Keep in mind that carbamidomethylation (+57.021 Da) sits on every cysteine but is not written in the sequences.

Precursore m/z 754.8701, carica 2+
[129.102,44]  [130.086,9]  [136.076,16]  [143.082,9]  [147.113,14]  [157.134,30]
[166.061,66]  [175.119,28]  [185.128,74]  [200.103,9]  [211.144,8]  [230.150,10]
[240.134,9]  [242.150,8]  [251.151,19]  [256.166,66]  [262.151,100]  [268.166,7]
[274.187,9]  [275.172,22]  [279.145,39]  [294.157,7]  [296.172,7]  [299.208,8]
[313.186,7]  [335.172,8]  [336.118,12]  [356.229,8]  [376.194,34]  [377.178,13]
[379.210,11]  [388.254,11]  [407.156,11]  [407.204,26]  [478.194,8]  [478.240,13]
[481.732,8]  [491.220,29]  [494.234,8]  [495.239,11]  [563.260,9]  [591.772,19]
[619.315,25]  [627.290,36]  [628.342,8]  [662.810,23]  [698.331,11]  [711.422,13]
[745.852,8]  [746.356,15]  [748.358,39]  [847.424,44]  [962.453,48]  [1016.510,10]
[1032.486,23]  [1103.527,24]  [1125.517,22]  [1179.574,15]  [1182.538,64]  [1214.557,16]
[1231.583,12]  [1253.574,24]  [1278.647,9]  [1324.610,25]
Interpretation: LAAAGYDVEKNN[+0.9840]SR
Chance of being right: 0.70
Not ruled out: LAAAGYDVEKN[+0.9840]NSR [0.30]
Peak annotations (first sequence):
[129.102,44](?)  [130.086,9](?)  [136.076,16](immonium Y)  [143.082,9](internal AA)  [147.113,14](?)  [157.134,30](a2)
[166.061,66](?)  [175.119,28](y1)  [185.128,74](b2)  [200.103,9](internal AAG)  [211.144,8](?)  [230.150,10](?)
[240.134,9](?)  [242.150,8](?)  [251.151,19](?)  [256.166,66](b3)  [262.151,100](y2)  [268.166,7](?)
[274.187,9](?)  [275.172,22](?)  [279.145,39](?)  [294.157,7](?)  [296.172,7](?)  [299.208,8](?)
[313.186,7](?)  [335.172,8](?)  [336.118,12](internal GYD)  [356.229,8](?)  [376.194,34](?)  [377.178,13](y3)
[379.210,11](?)  [388.254,11](?)  [407.156,11](internal AGYD)  [407.204,26](?)  [478.194,8](?)  [478.240,13](?)
[481.732,8](y8++)  [491.220,29](y4)  [494.234,8](?)  [495.239,11](?)  [563.260,9](y9++)  [591.772,19](y10++)
[619.315,25](y5)  [627.290,36](y11++)  [628.342,8](?)  [662.810,23](y12++)  [698.331,11](y13++)  [711.422,13](?)
[745.852,8](?)  [746.356,15](prec-NH3++)  [748.358,39](y6)  [847.424,44](y7)  [962.453,48](y8)  [1016.510,10](?)
[1032.486,23](?)  [1103.527,24](?)  [1125.517,22](y9)  [1179.574,15](?)  [1182.538,64](y10)  [1214.557,16](?)
[1231.583,12](?)  [1253.574,24](y11)  [1278.647,9](?)  [1324.610,25](y12)

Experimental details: The sample was obtained from Homo sapiens. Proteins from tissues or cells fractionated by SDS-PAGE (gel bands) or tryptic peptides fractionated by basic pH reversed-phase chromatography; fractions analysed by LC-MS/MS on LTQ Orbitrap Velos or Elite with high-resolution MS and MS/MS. Conditions of this sample: clinical group: histologically normal; time: adult; material: natural killer cells; extract: basic reversed-phase peptide fractionation; method: basic reversed-phase fractionation, LTQ Orbitrap Elite; fraction: 17. The peptide ions were fragmented by HCD.